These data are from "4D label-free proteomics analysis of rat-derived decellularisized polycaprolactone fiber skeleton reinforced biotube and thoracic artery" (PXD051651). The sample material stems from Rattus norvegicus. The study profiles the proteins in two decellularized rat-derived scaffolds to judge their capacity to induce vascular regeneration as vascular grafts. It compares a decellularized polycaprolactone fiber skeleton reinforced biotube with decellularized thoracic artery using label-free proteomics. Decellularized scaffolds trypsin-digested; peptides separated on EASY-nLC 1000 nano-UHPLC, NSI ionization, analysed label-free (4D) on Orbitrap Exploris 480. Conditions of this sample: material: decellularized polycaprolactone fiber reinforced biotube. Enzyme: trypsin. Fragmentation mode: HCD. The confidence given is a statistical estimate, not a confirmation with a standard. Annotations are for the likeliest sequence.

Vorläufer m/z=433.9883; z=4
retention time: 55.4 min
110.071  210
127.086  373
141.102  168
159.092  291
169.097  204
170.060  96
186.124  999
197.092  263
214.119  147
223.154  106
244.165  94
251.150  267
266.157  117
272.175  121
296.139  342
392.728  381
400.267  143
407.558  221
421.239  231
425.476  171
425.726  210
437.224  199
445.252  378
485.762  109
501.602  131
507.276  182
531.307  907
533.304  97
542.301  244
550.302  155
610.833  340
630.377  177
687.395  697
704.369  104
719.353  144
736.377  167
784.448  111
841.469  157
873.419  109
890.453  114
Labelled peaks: 244.165 is y2 | 400.267 is y3 | 531.307 is y4 | 266.157 is y4²⁺ | 630.377 is y5 | 687.395 is y6 | 784.448 is y7 | 392.728 is y7²⁺ | 841.469 is y8 | 421.239 is y8²⁺ | 485.762 is y9²⁺ | 542.301 is y10²⁺ | 610.833 is y11²⁺ | 407.558 is y11³⁺ | 445.252 is y12³⁺ | 507.276 is y13³⁺ | 214.119 is b2 | 197.092 is b2-NH3 | 186.124 is a2 | 223.154 is int. LH-CO | 251.150 is int. LH | 110.071 is H immonium | 159.092 is W immonium
Call: NVWLHLEGPGVMRPK 99%
Chemical formula: C79H125N23O19S; Theoretical neutral mass: 1731.9243 Da; Error: -0.1 ppm; Matched intensity: 70%; Bonds covered: 12 of 14; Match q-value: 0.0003; From protein: Coagulation factor XIII A chain (F13a1, O08619); Taxon: Rattus norvegicus; Observed mass: 1731.924 Da; Order not shown by the fragments: N1-V2, P14-K15